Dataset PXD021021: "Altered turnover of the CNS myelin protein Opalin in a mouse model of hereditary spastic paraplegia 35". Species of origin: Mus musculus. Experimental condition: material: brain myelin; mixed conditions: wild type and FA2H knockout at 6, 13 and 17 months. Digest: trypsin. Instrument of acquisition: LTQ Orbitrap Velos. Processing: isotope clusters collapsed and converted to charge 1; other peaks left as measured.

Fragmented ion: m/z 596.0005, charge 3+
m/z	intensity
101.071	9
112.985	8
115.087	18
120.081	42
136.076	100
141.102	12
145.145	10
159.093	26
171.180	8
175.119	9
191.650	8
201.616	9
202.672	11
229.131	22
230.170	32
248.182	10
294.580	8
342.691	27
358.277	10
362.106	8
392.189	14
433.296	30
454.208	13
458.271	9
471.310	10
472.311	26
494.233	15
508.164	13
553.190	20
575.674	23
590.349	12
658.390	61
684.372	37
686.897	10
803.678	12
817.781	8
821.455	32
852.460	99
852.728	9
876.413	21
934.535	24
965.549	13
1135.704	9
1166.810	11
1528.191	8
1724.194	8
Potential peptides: {"K(+229.16)NWYLPAPEVSPR": "high"}
Mass error: +1.1 ppm; Explained intensity: 53%; Bonds covered: 7 of 12; Neutral mass: 1784.980 Da
Assigned peaks:
m/z 175.119: y1
m/z 458.271: y4
m/z 684.372: y6
m/z 342.691: y6²⁺
m/z 852.460: y8
m/z 965.549: y9
m/z 472.311: b2
m/z 658.390: b3
m/z 821.455: b4
m/z 934.535: b5
m/z 136.076: imm. Y
m/z 159.093: imm. W
m/z 230.170: cleaved tag